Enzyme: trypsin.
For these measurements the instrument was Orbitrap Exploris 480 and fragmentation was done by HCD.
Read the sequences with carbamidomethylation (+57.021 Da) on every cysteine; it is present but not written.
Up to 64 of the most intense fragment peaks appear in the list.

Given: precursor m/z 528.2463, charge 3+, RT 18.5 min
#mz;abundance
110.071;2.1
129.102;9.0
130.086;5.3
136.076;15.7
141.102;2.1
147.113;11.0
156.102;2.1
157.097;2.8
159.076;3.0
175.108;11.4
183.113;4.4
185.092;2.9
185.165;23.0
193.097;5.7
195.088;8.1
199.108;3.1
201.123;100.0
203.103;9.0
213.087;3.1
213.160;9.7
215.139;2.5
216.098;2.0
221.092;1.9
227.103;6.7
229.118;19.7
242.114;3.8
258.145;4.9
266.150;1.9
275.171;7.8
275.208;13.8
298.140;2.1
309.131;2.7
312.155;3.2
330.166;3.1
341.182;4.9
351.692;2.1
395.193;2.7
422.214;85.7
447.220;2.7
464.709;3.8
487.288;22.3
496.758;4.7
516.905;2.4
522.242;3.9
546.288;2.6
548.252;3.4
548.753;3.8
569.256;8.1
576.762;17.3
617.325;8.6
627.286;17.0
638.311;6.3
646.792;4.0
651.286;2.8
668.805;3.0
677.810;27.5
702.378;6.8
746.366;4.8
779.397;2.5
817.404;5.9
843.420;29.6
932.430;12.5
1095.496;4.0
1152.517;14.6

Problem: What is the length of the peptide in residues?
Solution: Residue count: 14.

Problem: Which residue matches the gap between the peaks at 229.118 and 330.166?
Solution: Gap of 101.048 observed, consistent with residue mass 101.048 for threonine (T).

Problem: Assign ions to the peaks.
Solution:
129.102	y1-H2O
130.086	y1-NH3
136.076	imm(Y)
147.113	y1
159.076	int(TG)
175.108	int(TT-CO)
185.092	int(PD-CO)
193.097	int(GY-CO)
201.123	a2
203.103	int(TT)
213.087	int(PD)
215.139	int(LT)
216.098	int(SQ)
221.092	int(GY)
229.118	b2
275.208	y2
312.155	b3-H2O
330.166	b3
341.182	int(PDK)
351.692	y6++
487.288	y4
522.242	prec-H2O+++
548.252	y9++
548.753	y9++ M+1
576.762	y10++
627.286	y11++
668.805	y12-H2O++
677.810	y12++
702.378	y6
817.404	y7
932.430	y8
1095.496	y9
1152.517	y10

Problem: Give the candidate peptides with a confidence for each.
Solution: DLTTGYDDSQPDKK (99%)
Likely interfering peptide: LVPEAVGDQK (2+, m/z 528.29): b2 213.160, y2 275.171, y4 447.220, y5 546.288, y6 617.325, y7 746.366, y8 843.420